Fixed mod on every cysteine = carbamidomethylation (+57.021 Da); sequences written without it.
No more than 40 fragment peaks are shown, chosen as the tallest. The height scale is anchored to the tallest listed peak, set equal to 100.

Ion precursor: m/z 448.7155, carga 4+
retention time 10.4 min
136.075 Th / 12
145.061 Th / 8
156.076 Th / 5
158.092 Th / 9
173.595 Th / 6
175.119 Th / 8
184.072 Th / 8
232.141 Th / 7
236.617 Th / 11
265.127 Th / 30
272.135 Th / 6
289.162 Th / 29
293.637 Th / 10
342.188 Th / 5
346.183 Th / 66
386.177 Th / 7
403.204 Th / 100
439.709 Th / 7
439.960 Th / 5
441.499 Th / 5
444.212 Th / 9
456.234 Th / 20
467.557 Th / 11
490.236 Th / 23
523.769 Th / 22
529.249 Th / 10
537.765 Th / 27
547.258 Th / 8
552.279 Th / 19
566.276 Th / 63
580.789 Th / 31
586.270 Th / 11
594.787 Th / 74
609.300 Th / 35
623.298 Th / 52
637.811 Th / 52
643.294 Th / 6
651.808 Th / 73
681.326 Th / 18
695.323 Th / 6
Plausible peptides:
1. GR[Methyl]GGPMGR[Methyl]GGYGGGGSGGGGR (85%)
2. none of these (15%)
Modified residues: methylation on R2 and methylation on R8
Chemical formula: C70H114N30O24S
Theoretical neutral mass: 1790.8343 Da
Error: -0.8 ppm
Bonds covered: 12 of 20
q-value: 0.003
Protein: RNA-binding protein FUS (FUS, P35637)
Protein positions: 387-407
Taxon: Homo sapiens
Measured neutral mass: 1790.833 Da
Order taken from the database: G1-G4, P5-G10
Ion assignments: 175.119 y1 | 232.141 y2 | 289.162 y3 | 346.183 y4 | 173.595 y4++ | 403.204 y5 | 490.236 y6 | 547.258 y7 | 342.188 b4 | 456.234 b10++ | 537.765 b11++ | 566.276 b12++ | 594.787 b13++ | 623.298 b14++ | 651.808 b15++ | 695.323 b16++ | 158.092 y1-NH3 | 272.135 y3-NH3 | 386.177 y5-NH3 | 236.617 y6-H2O++ | 529.249 y7-H2O | 265.127 y7-H2O++ | 586.270 y8-H2O | 293.637 y8-H2O++ | 643.294 y9-H2O | 444.212 prec-H2O++++ | 145.061 int GS | 136.075 Y immonium

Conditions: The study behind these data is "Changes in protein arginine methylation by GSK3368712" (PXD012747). Derived from Homo sapiens. Protease: trypsin. Spectra were acquired by HCD fragmentation.